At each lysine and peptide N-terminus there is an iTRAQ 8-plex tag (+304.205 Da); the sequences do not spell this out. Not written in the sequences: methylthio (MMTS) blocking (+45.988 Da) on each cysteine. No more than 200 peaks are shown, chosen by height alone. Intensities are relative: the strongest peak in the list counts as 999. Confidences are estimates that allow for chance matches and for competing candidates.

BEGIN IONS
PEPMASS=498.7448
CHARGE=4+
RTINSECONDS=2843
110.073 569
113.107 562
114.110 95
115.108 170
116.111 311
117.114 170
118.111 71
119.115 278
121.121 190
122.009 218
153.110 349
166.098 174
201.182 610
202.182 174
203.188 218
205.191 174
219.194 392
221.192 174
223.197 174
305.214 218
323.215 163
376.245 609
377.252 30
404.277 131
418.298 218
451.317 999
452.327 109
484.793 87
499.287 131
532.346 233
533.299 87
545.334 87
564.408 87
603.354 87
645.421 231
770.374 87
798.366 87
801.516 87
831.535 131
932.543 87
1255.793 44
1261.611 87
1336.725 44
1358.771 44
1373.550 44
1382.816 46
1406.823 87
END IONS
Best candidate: AVGIWHCGSCMK - high
Chemical formula: C71[13C]14H138N22[15N]2O20S5
Precursor error: -1.6 ppm
Intensity explained: 52%
Cleavages seen: 6 of 11
Protein match: Large ribosomal subunit protein eL43 (RPL37A, P61513)
Precursor neutral mass: 1990.950 Da
Stretches of unproven order: V2-G3, W5-H6, C7-S9, C10-M11
Explained peaks: y1 451.32 | b1 376.25 | b3 532.35 | b4 645.42 | b6^2+ 484.79 | b9 1261.61 | Imm-H 110.07 | tag ion 305.21 | reporter ion 113.11 | reporter ion 114.11 | reporter ion 115.11 | reporter ion 116.11 | reporter ion 117.11 | reporter ion 118.11 | reporter ion 119.12 | reporter ion 121.12 | b1 13C 377.25

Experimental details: The origin of the sample is Homo sapiens. The sample: strain: Calu-3; material: cells. The peptides result from digestion with trypsin. MS used: TripleTOF 5600.